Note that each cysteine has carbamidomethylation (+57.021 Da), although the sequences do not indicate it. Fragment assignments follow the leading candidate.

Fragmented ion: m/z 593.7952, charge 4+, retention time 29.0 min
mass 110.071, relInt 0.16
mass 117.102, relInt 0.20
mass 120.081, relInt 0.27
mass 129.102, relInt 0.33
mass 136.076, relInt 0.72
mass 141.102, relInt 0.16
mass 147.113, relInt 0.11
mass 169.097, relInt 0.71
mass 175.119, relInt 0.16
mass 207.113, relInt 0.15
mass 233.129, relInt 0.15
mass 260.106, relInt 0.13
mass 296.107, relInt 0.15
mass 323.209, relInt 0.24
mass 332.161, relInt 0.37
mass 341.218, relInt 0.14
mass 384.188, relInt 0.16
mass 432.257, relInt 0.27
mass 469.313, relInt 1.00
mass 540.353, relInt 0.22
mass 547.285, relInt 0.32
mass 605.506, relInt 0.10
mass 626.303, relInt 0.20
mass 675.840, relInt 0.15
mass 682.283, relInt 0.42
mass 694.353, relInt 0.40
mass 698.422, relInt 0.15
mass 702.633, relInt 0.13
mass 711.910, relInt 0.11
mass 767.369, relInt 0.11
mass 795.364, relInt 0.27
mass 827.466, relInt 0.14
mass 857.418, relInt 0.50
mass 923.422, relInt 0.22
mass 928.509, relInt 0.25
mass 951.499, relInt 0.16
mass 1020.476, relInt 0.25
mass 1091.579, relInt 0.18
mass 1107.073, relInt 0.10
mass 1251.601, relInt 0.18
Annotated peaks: 147.11 y1 +K, 469.31 y4 +PPK, 540.35 y5 +A, 698.42 y7 +SA, 827.47 y8 +E, 928.51 y9 +T, 1091.58 y10 +Y, 1251.60 y11 +C, 626.30 y11^2, 675.84 y12^2 +V, 682.28 b7, 795.36 b8 +L, 923.42 b10 +AG, 129.10 a2, 767.37 a8, 141.10 AP-28 internal, 169.10 AP internal, 260.11 VC internal, 323.21 PPK internal, 341.22 LAGV internal, 110.07 immonium H, 136.08 immonium Y
Possible sequences:
* GVHN(+0.98)SEGLAGVVCYTESAAPPKK - 0.90
PTMs: deamidation on N4; Calculated mass: 2371.1478 Da; Precursor error: +1.6 ppm

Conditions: Digestion of the proteins employed trypsin. What were the spectra measured on? Q Exactive.